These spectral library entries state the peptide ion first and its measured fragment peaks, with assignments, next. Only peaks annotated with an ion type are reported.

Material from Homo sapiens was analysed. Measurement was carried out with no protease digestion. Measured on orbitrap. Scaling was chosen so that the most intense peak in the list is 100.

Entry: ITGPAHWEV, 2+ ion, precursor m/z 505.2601
70.066	5	immonium P
72.082	10	immonium V
74.061	4	immonium T
86.097	100	immonium L/I
110.072	8	immonium H
118.087	5	y1
159.092	2	immonium W
187.145	27	a2
197.129	4	b2-H2O
215.140	13	b2
229.119	4	y2-H2O
254.151	2	b3-H2O
306.158	2	int PAH
316.130	3	int WE
324.147	6	int HW
363.179	10	int GPAH
369.684	2	y6^2
433.208	2	y3
453.188	2	int HWE
570.266	9	y4
738.358	5	y6
795.380	13	y7
896.435	6	y8
Estimated confidence: 0.99

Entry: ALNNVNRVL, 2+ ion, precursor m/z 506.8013
72.082	22	immonium V
86.097	100	immonium L/I
87.056	12	immonium N
132.103	8	y1
157.134	85	a2
185.129	30	b2
201.099	3	int NN-CO
228.135	7	int LN
229.094	12	int NN
231.172	3	y2
271.152	3	int NR
299.172	5	b3
328.164	5	int NNV
370.221	3	int VNR
387.269	7	y3
396.186	3	b4-NH3
406.224	4	y7-NH3^2
413.215	3	b4
484.288	6	y4-NH3
501.316	59	y4
512.282	6	b5
600.381	33	y5
714.427	34	y6
765.402	3	b7-NH3
782.435	3	b7
811.440	12	y7-NH3
828.471	40	y7
Estimated confidence: 0.99

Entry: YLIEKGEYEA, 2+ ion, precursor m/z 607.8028
84.045	6	immonium E-H2O
84.081	24	immonium K-NH3
86.097	28	immonium L/I
102.056	8	immonium E
136.076	100	immonium Y
201.087	17	y2-H2O
249.160	76	a2
277.156	24	b2
315.165	4	int EKG
350.136	4	int GEY
517.266	4	y9-H2O^2
517.759	5	y9-NH3^2
526.272	9	y9^2
598.793	8	prec-H2O^2
696.323	10	y6
807.349	4	y7-H2O
825.364	7	y7
833.443	7	b7
938.450	20	y8
Estimated confidence: 0.99

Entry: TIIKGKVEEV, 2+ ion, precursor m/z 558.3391
84.043	5	immonium E-H2O
84.081	15	immonium K-NH3
86.097	30	immonium L/I
102.056	5	immonium E
118.087	8	y1
186.125	4	int KG
187.145	100	a2
197.129	3	b2-H2O
215.140	42	b2
229.118	17	y2-H2O
242.187	8	int IK
285.193	3	int GKV
314.221	3	int KGK
328.226	3	b3
386.218	3	y7-NH3^2
394.730	5	y7^2
413.287	3	int KGKV
414.235	4	int GKVE
427.306	3	int IKGK
451.272	11	y8^2
499.798	4	b9^2
660.358	23	y6
740.506	3	b7
788.453	33	y7
869.549	4	b8
883.531	4	y8-H2O
901.538	29	y8
Estimated confidence: 0.99

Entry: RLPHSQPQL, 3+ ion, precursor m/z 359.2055
84.045	31	immonium Q-NH3
86.097	38	immonium L/I
101.072	12	immonium Q
110.072	17	immonium H
132.102	14	y1
216.099	2	int SQ
226.119	5	int QP
243.136	2	y2-NH3
270.192	4	b2
340.186	3	y3-NH3
367.245	4	b3
476.307	13	a4
504.306	35	b4
573.328	25	b5-H2O
591.337	33	b5
691.402	24	a6
701.386	81	b6-H2O
702.373	6	b6-NH3
719.398	100	b6
816.449	10	b7
Estimated confidence: 0.99

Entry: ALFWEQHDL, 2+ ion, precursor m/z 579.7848
86.097	60	immonium L/I
110.072	16	immonium H
120.081	100	immonium F
132.102	4	y1
157.134	89	a2
159.092	15	immonium W
185.129	38	b2
248.115	3	y4-NH3^2
253.094	13	int HD
306.161	18	int FW-CO
316.130	3	int WE
332.198	4	b3
334.156	17	int FW
377.158	4	int EQH-H2O
381.151	5	int QHD
384.189	49	y3
395.168	8	int EQH
405.674	3	y6-NH3^2
444.187	3	int WEQ
487.723	4	y7^2
494.235	11	y4-H2O
495.223	14	y4-NH3
510.196	7	int EQHD
512.248	10	y4
623.280	18	y5-H2O
641.290	23	y5
810.346	7	y6-NH3
827.369	37	y6
974.439	27	y7
Estimated confidence: 0.99